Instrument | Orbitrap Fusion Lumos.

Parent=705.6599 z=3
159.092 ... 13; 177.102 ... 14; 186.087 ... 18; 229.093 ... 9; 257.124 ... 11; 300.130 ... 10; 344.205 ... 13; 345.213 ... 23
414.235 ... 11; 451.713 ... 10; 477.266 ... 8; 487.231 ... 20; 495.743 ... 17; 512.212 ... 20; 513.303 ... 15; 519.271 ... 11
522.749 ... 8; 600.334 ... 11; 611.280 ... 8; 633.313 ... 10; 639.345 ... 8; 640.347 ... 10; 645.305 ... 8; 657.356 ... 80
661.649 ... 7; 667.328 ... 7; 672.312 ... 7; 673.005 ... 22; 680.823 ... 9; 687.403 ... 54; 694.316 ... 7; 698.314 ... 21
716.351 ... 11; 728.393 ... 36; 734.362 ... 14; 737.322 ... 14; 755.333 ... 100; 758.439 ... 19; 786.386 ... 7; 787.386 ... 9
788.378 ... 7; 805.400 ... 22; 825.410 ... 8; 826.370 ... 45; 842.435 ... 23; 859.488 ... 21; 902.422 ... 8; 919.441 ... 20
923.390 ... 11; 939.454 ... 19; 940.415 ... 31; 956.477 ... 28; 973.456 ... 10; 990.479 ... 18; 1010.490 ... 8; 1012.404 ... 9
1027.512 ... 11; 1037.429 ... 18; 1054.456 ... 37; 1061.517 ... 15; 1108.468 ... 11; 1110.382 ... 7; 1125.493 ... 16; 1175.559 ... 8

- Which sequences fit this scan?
  GFKWNTANAANNAGSVS[Phospho]PTK (0.95)

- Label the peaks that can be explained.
  345.213 (y3), 512.212 (y4), 611.280 (y5), 698.314 (y6), 755.333 (y7), 826.370 (y8), 940.415 (y9), 1054.456 (y10), 1125.493 (y11), 519.271 (b4), 633.313 (b5), 734.362 (b6), 805.400 (b7), 919.441 (b8), 990.479 (b9), 495.743 (b9^2), 1061.517 (b10), 1175.559 (b11), 645.305 (b12^2), 680.823 (b13^2), 414.235 (y4-H3PO4), 513.303 (y5-H3PO4), 600.334 (y6-H3PO4), 657.356 (y7-H3PO4), 737.322 (y7-H2O), 728.393 (y8-H3PO4), 842.435 (y9-H3PO4), 923.390 (y9-NH3), 956.477 (y10-H3PO4), 1037.429 (y10-NH3), 1027.512 (y11-H3PO4), 1108.468 (y11-NH3), 716.351 (b6-H2O), 787.386 (b7-H2O), 788.378 (b7-NH3), 902.422 (b8-NH3), 451.713 (b8-NH3^2), 973.456 (b9-NH3), 487.231 (b9-NH3^2), 522.749 (b10-NH3^2), 672.312 (b13-NH3^2), 177.102 (a2), 673.005 (prec-H3PO4^3), 186.087 (internal AN), 229.093 (internal NN), 257.124 (internal ANA), 300.130 (internal ANN), 159.092 (imm(W))

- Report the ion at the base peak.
  What appears at m/z 755.333 is y7, namely the last 7 residues (GSVSPTK), charge 1+.

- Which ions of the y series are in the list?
  y3, y4, y5, y6, y7, y8, y9, y10 and y11.

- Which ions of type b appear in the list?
  b4, b5, b6, b7, b8, b9, b10, b11, b12 and b13.